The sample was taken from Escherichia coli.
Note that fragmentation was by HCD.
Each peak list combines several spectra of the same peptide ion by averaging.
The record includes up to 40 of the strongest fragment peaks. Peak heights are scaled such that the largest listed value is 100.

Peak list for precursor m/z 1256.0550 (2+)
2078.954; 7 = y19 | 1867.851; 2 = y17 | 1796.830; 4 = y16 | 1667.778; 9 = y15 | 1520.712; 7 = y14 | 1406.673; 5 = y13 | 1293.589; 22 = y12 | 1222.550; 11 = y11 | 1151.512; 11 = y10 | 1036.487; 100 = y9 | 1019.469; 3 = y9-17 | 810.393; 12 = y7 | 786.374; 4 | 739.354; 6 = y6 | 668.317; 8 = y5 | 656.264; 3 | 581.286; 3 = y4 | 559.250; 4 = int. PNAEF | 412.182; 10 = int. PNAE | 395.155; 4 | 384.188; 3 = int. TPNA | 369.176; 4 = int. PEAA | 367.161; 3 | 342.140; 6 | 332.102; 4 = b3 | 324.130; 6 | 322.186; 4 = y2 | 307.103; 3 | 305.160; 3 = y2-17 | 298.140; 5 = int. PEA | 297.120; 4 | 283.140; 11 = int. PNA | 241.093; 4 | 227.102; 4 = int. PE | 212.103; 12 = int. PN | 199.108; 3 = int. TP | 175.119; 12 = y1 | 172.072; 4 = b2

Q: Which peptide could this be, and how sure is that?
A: GNC[Carbamidomethyl]TPNAEFNIAADPEAASC[Carbamidomethyl]VFR [confident]

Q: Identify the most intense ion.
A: At m/z 1036.487: y9, corresponding to the last 9 residues (PEAASCVFR), charge 1+.

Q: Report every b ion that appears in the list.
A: b2 and b3.

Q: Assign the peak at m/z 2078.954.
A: For m/z 2078.954, the assignment is y19: the last 19 residues (PNAEFNIAADPEAASCVFR), charge 1+.